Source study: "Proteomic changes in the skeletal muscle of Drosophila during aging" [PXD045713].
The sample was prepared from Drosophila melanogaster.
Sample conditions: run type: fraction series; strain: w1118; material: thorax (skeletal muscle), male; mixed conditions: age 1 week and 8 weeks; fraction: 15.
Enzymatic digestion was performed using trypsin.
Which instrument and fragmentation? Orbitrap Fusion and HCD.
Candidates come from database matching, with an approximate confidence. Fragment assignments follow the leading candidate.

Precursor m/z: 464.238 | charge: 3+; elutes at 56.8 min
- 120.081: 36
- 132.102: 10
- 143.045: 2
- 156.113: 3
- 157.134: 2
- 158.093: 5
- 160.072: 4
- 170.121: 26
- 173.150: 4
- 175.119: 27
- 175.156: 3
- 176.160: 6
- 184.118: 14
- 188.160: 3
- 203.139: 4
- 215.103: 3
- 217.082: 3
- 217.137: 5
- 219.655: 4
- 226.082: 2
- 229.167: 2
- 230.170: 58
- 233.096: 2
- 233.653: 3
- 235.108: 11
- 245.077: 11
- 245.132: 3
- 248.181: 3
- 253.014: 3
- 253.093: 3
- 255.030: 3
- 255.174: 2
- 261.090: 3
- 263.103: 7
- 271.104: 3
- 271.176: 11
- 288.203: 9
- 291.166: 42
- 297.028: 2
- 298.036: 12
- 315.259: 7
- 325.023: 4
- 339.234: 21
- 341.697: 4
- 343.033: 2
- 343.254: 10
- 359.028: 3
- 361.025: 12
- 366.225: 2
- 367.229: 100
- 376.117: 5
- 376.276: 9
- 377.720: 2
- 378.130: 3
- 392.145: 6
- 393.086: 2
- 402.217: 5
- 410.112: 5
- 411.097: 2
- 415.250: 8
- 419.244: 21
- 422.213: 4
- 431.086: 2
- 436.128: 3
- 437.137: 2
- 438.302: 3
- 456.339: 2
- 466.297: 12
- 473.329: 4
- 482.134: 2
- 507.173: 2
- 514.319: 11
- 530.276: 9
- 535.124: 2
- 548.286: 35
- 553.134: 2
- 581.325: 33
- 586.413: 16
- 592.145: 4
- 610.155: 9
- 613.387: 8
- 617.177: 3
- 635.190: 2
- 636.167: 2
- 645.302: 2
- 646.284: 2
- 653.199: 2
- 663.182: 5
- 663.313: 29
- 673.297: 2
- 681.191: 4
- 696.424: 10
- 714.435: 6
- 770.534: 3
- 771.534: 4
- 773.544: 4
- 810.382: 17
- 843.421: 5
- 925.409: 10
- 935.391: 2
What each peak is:
- y1, 175.119
- y2, 288.203
- y3, 419.244
- y4, 548.286
- y5, 663.313
- y6, 810.382
- y7, 925.409
- b1, 367.229
- b1++, 184.118
- b2, 466.297
- b2++, 233.653
- b3, 581.325
- b3++, 291.166
- b5, 843.421
- b5++, 422.213
- y1-NH3, 158.093
- y2-NH3, 271.176
- y3-NH3, 402.217
- y4-H2O, 530.276
- y5-H2O, 645.302
- y5-NH3, 646.284
- a1, 339.234
- a2, 438.302
- int. VD, 215.103
- int. DE-CO, 217.082
- int. ML-CO, 217.137
- int. EM-CO, 233.096
- int. DF-CO, 235.108
- int. DE, 245.077
- int. ML, 245.132
- int. EM, 261.090
- int. DF, 263.103
- int. DEM, 376.117
- int. DFD, 378.130
- int. FDE, 392.145
- int. DFDE, 507.173
- imm(F), 120.081
- whole tag, 230.170
Putative peptide: [+229.1629]-HVDFDEMLR, firm
PTMs: a TMT 6/10/11-plex tag on the N-terminus | Elemental formula: C58[13C]4H96N15[15N]O18S | Monoisotopic mass: 1389.6914 Da | Cleavages seen: 8 of 8 | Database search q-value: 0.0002